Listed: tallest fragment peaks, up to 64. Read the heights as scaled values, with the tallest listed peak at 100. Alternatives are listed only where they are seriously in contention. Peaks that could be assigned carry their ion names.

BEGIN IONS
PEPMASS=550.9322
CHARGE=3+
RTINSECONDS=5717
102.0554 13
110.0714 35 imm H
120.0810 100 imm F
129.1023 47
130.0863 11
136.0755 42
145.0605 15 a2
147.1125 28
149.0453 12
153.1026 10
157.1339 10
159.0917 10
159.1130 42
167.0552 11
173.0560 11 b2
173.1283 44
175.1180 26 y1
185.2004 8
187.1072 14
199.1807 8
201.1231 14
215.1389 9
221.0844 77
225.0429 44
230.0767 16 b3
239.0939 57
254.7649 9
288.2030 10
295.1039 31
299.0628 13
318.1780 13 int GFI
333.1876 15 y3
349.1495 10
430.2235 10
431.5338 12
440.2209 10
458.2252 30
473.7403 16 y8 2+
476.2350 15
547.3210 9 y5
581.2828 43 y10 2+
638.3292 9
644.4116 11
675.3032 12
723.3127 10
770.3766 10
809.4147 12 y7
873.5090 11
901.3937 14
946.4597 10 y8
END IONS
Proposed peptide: DGGFISQHDFTIASR (0.99)
PTMs: none
Calculated mass: 1649.7798 Da
Bonds covered: 8 of 14

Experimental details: Digestion of the proteins employed trypsin. The fragmentation method was HCD, and the measurements were made on Q Exactive HF.